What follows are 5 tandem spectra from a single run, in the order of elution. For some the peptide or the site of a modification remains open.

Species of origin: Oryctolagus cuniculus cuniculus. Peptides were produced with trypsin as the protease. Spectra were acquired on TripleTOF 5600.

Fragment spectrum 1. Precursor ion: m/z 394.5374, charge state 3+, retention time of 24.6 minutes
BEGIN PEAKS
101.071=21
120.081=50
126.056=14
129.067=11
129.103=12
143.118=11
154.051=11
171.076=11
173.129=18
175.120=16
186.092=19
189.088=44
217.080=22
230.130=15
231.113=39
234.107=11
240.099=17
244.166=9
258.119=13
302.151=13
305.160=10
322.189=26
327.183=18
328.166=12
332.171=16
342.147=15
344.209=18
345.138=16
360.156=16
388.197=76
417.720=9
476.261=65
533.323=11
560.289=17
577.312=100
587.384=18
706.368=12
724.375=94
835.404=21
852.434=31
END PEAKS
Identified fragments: 120.081 (imm(F)); 175.120 (y1); 360.156 (y3-NH3); 706.368 (b6)
Rank 1: KMIGEFVSDR 0.35 / KNQSGTMLFR 0.05
The fragments do not clearly separate these candidates.

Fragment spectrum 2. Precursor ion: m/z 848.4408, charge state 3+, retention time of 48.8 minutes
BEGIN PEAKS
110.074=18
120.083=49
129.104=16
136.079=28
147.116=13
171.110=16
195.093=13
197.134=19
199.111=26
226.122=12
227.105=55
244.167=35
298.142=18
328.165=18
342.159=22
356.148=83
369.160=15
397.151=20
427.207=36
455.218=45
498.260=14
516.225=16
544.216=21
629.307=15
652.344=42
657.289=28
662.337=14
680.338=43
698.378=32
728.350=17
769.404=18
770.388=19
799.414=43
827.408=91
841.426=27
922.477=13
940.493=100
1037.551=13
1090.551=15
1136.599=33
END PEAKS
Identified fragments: 110.074 (imm(H)); 120.083 (imm(F)); 129.104 (y1-H2O); 136.079 (imm(Y)); 171.110 (b2); 199.111 (int. PE-CO); 227.105 (int. PE); 244.167 (y2); 298.142 (int. APE); 342.159 (int. GHF); 356.148 (int. PEE); 397.151 (int. SDGH); 455.218 (int. PEEV); 652.344 (a7); 662.337 (b7-H2O); 680.338 (b7); 698.378 (y6); 769.404 (y7); 799.414 (a8); 827.408 (b8); 922.477 (b9-H2O); 940.493 (b9); 1037.551 (b10); 1090.551 (y10); 1136.599 (b11)
Rank 1: VALSDGHFIPVLGFGTYAPEEVPK 0.90
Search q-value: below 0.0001

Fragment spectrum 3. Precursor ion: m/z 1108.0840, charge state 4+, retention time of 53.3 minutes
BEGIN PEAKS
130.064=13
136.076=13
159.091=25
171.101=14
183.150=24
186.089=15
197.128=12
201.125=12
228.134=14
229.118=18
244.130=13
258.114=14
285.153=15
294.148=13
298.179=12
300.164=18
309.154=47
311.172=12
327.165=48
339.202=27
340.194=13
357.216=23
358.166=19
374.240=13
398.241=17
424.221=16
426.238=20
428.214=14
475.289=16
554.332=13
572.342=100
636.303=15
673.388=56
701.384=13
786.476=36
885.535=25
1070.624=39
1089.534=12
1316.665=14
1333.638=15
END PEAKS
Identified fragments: 136.076 (imm(Y)); 159.091 (imm(W)); 186.089 (int. GQ); 201.125 (int. LS); 228.134 (int. QV); 229.118 (int. EV); 244.130 (int. SGV); 298.179 (int. PLS); 309.154 (int. PTQ-H2O); 327.165 (int. PTQ); 339.202 (int. PLQ); 357.216 (y3-NH3); 374.240 (y3); 398.241 (int. LGQV); 426.238 (int. PTQV); 428.214 (int. ELGQ); 475.289 (y4); 554.332 (y5-H2O); 572.342 (y5); 673.388 (y6); 786.476 (y7); 885.535 (y8); 1070.624 (y10)
Rank 1: WSGPLSLQEVEERPQHPLQVTYSGVALDELGQVLTPTQVK 0.60

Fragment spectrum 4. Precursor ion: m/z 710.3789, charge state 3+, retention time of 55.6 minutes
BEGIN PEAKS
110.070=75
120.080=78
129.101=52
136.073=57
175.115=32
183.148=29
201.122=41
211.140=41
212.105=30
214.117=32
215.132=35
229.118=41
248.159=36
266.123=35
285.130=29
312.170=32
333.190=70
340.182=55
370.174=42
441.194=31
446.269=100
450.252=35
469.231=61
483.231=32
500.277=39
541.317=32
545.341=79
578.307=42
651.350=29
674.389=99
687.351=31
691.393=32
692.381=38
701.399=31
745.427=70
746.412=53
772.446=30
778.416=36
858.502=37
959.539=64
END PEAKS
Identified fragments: 110.070 (imm(H)); 129.101 (y1-H2O); 136.073 (imm(Y)); 214.117 (b2); 248.159 (y2); 450.252 (b4); 500.277 (y5-H2O); 578.307 (b5); 691.393 (b6); 778.416 (b7)
Rank 1: NVVHQLSVTLEDLYNGVTK 0.90
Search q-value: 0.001

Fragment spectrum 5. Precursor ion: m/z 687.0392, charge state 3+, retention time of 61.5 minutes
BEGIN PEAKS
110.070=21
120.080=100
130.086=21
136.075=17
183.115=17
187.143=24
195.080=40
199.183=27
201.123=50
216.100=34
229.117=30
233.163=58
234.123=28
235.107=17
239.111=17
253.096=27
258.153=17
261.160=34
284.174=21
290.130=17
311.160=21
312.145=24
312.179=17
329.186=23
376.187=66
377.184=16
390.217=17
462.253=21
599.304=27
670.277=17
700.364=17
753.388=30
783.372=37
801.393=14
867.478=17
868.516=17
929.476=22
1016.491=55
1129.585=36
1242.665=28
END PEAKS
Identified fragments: 110.070 (imm(H)); 120.080 (imm(F)); 130.086 (y1-NH3); 201.123 (int. IS); 216.100 (int. NT); 229.117 (int. LD); 233.163 (a2); 261.160 (b2); 376.187 (b3); 462.253 (y4); 599.304 (y5); 700.364 (y6); 929.476 (y8); 1016.491 (y9); 1129.585 (y10); 1242.665 (y11)
Rank 1: FLDILNTLISQTTHDLSK 0.99
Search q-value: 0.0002